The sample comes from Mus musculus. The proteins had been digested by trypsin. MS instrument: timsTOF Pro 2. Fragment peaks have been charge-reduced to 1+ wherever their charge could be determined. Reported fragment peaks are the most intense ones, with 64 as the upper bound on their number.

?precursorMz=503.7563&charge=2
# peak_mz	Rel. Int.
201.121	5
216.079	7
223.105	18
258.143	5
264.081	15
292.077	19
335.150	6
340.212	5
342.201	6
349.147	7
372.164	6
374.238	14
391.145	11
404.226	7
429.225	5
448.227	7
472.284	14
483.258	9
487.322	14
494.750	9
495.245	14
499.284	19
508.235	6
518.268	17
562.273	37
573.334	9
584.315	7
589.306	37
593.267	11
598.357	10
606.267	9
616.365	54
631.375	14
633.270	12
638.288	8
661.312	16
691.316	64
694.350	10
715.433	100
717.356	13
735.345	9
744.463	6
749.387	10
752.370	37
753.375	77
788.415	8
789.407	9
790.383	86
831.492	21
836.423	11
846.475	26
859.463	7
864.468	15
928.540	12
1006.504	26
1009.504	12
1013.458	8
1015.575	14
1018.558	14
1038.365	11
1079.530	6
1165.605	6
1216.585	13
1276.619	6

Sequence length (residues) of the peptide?
Peptide length = 8 residues.

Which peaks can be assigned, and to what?
374.238 = y3; 487.322 = y4; 616.365 = y5; 715.433 = y6; 846.475 = y7; 292.077 = b2; 391.145 = b3; 633.270 = b5; 258.143 = y2-NH3; 598.357 = y5-H2O; 264.081 = a2; 494.750 = prec-H2O²⁺; 495.245 = prec-NH3²⁺; 1006.504 = prec; 342.201 = int VEI

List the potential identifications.
C[Carbamidomethyl]MVEIVQK - 0.99